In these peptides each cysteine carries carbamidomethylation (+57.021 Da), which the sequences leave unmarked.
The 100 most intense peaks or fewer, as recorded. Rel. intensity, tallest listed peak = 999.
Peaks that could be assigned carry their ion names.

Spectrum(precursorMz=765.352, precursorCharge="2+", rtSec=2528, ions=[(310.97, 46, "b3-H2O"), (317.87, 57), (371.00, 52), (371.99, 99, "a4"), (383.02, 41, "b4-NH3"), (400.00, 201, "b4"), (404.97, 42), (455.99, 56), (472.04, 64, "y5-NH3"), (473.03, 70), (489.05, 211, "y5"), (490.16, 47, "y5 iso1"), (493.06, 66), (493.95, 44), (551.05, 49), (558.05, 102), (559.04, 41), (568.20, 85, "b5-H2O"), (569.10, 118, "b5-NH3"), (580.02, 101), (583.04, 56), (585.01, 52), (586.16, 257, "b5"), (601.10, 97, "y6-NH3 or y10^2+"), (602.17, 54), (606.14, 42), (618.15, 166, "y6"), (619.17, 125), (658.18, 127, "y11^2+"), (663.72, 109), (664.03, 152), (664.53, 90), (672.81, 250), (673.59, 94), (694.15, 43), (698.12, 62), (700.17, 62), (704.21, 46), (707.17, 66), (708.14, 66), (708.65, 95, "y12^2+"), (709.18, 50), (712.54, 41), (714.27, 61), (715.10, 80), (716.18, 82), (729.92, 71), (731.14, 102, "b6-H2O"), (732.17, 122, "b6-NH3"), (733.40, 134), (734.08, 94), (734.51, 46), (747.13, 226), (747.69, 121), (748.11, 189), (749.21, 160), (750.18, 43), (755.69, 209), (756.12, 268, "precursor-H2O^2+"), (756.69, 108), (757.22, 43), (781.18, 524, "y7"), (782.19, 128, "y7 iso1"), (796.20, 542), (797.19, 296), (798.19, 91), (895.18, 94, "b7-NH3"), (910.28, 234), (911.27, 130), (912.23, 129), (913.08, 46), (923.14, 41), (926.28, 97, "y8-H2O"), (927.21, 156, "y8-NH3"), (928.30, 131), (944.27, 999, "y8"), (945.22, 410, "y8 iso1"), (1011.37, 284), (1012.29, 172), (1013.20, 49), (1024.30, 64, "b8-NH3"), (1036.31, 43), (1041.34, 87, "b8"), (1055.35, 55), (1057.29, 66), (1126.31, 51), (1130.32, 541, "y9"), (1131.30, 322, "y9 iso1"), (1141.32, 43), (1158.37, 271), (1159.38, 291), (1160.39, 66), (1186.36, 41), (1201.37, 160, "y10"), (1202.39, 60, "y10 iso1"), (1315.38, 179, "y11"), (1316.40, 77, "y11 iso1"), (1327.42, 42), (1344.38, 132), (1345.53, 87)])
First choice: LTNAWYYEGNGNK
Estimated probability: 99%
Runners-up: n/a
Modified residues: none
Backbone bonds with an ion: 8 of 12
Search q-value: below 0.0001

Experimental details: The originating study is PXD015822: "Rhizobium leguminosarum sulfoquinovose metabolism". The sample comes from Rhizobium cf. leguminosarum. Sample conditions: material: whole cell lysate; treatment: sulfoquinovose. Proteolytic enzyme: trypsin. Setup: LTQ Orbitrap Elite, CID. MS2 resolution: low (0.5 m/z tolerance).